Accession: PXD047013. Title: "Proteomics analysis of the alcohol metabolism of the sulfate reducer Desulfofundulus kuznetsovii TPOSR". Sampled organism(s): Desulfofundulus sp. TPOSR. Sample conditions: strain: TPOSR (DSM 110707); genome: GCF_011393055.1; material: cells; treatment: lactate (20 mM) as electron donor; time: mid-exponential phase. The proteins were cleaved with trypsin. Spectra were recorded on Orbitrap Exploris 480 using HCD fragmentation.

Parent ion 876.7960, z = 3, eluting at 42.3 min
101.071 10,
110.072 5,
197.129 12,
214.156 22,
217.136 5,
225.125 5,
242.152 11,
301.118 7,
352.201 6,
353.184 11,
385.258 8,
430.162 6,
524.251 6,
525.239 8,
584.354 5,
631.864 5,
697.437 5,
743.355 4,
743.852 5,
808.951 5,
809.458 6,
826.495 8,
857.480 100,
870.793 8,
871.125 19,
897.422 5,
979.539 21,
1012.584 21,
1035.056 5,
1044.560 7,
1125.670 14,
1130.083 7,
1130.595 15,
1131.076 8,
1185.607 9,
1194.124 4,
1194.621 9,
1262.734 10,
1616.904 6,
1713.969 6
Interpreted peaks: 385.258: y3; 584.354: y5; 697.437: y6; 826.495: y7; 1012.584: y9; 1125.670: y10; 1262.734: y11; 631.864: y11++; 1616.904: y14; 808.951: y14++; 1713.969: y15; 857.480: y15++; 979.539: y17++; 1130.083: y20++; 1194.124: y21++; 242.152: b2; 809.458: y7-NH3; 1035.056: y18-H2O++; 1185.607: y21-NH3++; 225.125: b2-NH3; 352.201: b3-H2O; 353.184: b3-NH3; 524.251: b5-H2O; 525.239: b5-NH3; 897.422: b8-H2O; 743.355: b13-H2O++; 743.852: b13-NH3++; 101.071: a1; 214.156: a2; 870.793: precursor-H2O+++; 871.125: precursor-NH3+++; 301.118: int(QGD); 430.162: int(QGDE); 110.072: imm. H; 1194.621: y21++ isotope
Ranking:
#1 QIQGDEPFPPAWHISVELAQPLR (99%)
PTMs: none
Formula: C121H182N32O34
Monoisotopic mass: 2627.3496 Da
Intensity explained: 89%
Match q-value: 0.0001
Observed mass: 2627.366 Da